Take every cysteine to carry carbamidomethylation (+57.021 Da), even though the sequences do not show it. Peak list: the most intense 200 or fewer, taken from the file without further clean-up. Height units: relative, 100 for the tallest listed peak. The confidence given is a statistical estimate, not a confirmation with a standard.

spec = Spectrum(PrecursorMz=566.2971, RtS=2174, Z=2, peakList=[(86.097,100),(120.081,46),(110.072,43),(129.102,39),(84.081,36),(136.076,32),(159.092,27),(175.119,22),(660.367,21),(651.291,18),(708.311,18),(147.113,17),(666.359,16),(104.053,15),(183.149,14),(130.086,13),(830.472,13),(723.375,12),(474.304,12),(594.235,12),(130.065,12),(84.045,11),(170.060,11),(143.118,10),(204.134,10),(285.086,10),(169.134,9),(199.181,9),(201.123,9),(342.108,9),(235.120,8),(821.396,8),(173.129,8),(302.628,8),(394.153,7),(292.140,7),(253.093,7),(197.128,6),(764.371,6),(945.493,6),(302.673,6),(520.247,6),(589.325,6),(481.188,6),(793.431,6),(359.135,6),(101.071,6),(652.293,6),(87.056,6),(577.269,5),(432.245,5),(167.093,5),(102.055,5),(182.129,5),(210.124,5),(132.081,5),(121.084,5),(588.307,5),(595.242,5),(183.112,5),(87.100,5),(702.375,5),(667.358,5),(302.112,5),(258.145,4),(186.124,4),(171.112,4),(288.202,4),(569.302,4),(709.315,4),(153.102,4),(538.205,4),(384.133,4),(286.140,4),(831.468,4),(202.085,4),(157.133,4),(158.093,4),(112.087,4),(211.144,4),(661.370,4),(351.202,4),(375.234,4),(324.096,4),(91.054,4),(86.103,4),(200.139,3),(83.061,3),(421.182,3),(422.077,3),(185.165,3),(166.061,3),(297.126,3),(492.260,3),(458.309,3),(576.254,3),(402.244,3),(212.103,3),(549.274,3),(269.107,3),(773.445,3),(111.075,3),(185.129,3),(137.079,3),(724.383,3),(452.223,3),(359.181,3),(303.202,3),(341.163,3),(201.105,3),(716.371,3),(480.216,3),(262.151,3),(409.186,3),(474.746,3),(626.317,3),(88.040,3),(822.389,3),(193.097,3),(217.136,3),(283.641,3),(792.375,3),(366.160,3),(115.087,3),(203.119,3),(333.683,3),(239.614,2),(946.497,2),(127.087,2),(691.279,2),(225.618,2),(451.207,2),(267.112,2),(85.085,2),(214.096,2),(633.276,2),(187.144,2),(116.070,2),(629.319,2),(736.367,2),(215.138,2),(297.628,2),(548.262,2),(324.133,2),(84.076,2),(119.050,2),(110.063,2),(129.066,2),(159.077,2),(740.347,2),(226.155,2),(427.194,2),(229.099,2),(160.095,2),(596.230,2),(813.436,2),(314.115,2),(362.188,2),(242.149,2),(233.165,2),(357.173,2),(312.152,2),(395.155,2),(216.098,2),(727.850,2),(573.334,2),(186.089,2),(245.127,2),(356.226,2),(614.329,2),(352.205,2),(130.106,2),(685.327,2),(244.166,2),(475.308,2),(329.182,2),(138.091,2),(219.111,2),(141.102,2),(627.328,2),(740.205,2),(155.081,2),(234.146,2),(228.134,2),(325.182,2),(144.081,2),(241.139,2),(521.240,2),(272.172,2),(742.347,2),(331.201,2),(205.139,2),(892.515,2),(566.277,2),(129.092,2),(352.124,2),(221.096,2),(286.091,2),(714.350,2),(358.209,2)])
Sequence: WDGIADVLSR, fairly confident, 90%
Modified residues: none; Formula: C50H78N14O16; Theoretical neutral mass: 1130.5720 Da; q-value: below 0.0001; Observed mass: 1130.580 Da; Order taken from the database: none
Peak labels:
86.097 → imm. L/I
87.100 → imm. L/I 13C
88.040 → imm. D
112.087 → imm. R-NH3
158.093 → y1-NH3
159.092 → imm. W
160.095 → imm. W 13C
175.119 → y1
242.149 → internal GIA
245.127 → y2-NH3
262.151 → y2
286.140 → internal DGI
302.112 → b2
358.209 → y3-NH3
359.135 → b3
375.234 → y3
474.304 → y4
475.308 → y4 13C
589.325 → y5
660.367 → y6
661.370 → y6 13C
773.445 → y7
813.436 → y8-NH3
830.472 → y8
831.468 → y8 13C
945.493 → y9
946.497 → y9 13C

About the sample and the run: The sample was sourced from Echinococcus multilocularis. Conditions of this sample: material: metacestode vesicle tissue; method: nanoLC C18, Q Exactive, data-dependent label-free. Proteolytic enzyme: trypsin. The experiment used HCD for fragmentation.